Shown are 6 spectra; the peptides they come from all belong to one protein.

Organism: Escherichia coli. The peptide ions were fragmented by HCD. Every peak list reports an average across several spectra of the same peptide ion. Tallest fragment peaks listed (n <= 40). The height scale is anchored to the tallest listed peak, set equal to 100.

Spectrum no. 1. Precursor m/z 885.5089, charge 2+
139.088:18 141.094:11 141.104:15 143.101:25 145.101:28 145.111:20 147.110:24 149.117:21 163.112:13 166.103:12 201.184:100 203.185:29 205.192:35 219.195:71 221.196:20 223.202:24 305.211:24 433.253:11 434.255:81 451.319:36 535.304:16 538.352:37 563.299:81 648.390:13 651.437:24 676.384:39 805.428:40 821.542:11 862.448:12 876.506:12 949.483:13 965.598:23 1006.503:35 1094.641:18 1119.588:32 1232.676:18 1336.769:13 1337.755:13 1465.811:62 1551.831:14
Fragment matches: y1 +K(+304.21) 451.319, y2 +S 538.352, y3 +L 651.437, y5 +GI 821.542, y7 +GS 965.598, y8 +E 1094.641, y10 +EI 1336.769, b1 +(+304.21)-E 434.255, b2 +E 563.299, b3 +I 676.384, b4 +E 805.428, b5 +G 862.448, b6 +S 949.483, b7 +G 1006.503, b8 +I 1119.588, b9 +L 1232.676, a2 535.304, a3 648.390, precursor-H2O++ 876.506, whole tag 305.211, y10 13C 1337.755
Assignment: (+304.21)-EEIEGSGILSK(+304.21) - 99%

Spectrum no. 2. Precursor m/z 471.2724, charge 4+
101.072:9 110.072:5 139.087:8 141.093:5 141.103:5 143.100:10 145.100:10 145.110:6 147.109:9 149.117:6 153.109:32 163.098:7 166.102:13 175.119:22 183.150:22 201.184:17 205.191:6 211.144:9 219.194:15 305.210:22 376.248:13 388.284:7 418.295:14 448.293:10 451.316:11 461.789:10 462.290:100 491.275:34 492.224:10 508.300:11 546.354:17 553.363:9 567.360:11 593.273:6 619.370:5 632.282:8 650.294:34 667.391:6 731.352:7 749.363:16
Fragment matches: y1 +R 175.119, y4 +GME 492.224, y5 +T 593.273, y6 +G 650.294, y7 +V 749.363, b1 +(+304.21)-A 376.248, b2 +D 491.275, b3++ +K(+304.21) 462.290, b5++ +PL 567.360, y6-H2O 632.282, y7-H2O 731.352, int(PL-CO) 183.150, int(PL) 211.144, whole tag 305.210
Assignment: (+304.21)-ADK(+304.21)PLVGTGMER - 99%

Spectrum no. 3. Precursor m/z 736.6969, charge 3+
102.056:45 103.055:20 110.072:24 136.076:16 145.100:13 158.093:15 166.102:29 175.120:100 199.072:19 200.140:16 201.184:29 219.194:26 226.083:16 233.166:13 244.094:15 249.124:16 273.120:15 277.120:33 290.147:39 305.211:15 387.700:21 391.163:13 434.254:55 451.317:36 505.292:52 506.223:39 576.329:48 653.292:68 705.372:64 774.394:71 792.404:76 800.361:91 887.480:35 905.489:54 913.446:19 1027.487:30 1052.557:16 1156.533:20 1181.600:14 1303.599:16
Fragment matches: y1 +R 175.120, y2 +D 290.147, y4 +SE 506.223, y5 +F 653.292, y6 +F 800.361, y7 +L 913.446, y8 +N 1027.487, y9 +E 1156.533, y10 +F 1303.599, b1 +(+304.21)-E 434.254, b2 +A 505.292, b3 +A 576.329, b4 +E 705.372, b5 +S 792.404, b6 +L 905.489, b7 +F 1052.557, b8 +E 1181.600, y1-NH3 158.093, y2-NH3 273.120, b5-H2O 774.394, b6-H2O 887.480, int(EN-H2O) 226.083, int(EN) 244.094, int(FE-CO) 249.124, int(FE) 277.120, int(FEN) 391.163, imm. E 102.056, whole tag 305.211
Assignment: (+304.21)-EAAESLFENLFFSEDR - 99%

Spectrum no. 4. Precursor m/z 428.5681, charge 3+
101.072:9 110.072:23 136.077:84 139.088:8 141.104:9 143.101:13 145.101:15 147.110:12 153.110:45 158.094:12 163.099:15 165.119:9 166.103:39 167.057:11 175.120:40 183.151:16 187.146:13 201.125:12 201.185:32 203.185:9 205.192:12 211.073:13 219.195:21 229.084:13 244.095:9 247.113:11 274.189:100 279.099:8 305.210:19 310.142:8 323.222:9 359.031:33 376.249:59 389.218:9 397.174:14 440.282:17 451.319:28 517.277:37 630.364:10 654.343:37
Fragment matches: y1 +R 175.120, y2 +V 274.189, y3 +D 389.218, y5 +GA 517.277, y6 +L 630.364, b1 +(+304.21)-A 376.249, b3 +YD 654.343, y1-NH3 158.094, int(GAD) 244.095, int(YD) 279.099, imm. Y 136.077, whole tag 305.210
Assignment: (+304.21)-AYDLGADVR - 99%

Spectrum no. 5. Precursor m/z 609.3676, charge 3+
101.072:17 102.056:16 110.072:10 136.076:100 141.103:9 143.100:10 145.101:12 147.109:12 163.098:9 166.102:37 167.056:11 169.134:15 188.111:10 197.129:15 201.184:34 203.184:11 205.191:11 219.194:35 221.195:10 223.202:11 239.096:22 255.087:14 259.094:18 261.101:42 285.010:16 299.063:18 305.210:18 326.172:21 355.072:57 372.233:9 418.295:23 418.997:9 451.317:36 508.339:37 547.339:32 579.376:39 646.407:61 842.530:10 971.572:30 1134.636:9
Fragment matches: y1 +K(+304.21) 451.317, y2 +G 508.339, y3 +A 579.376, b1 +(+304.21)-I 418.295, b2 +E 547.339, b3 +V 646.407, b5 +PV 842.530, b6 +E 971.572, b7 +Y 1134.636, int(VP-CO) 169.134, int(VP) 197.129, int(EVP) 326.172, imm. E 102.056, imm. Y 136.076, whole tag 305.210
Assignment: (+304.21)-IEVPVEYIAGK(+304.21) - 99%

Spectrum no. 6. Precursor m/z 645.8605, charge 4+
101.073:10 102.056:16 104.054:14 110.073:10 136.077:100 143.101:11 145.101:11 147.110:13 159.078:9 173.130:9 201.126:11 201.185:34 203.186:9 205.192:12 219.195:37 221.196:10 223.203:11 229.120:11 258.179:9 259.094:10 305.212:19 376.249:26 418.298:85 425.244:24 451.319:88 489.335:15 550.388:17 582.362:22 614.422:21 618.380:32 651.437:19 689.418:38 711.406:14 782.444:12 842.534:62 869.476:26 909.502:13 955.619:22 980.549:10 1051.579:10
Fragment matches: y1 +K(+304.21) 451.319, y2 +V 550.388, y3 +T 651.437, b1 +(+304.21)-A 376.249, b2 +L 489.335, b3 +E 618.380, b4 +A 689.418, b6 +YG 909.502, b7 +A 980.549, b8 +A 1051.579, int(TV-CO) 173.130, int(TV) 201.126, imm. Q 101.073, imm. E 102.056, imm. M 104.054, imm. Y 136.077, whole tag 305.212
Assignment: (+304.21)-ALEAYGAAYTLQEMLTVK(+304.21) - 99%

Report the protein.
DNA-directed RNA polymerase subunit beta (rpoB, P0A8V2).

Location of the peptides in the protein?
IEVPVEYIAGK (285-295), EAAESLFENLFFSEDR (379-394), EEIEGSGILSK (412-422), ADKPLVGTGMER (695-706), AYDLGADVR (1148-1156), ALEAYGAAYTLQEMLTVK (1277-1294).

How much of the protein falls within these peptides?
The covered part amounts to 77 of 1342 residues (6%).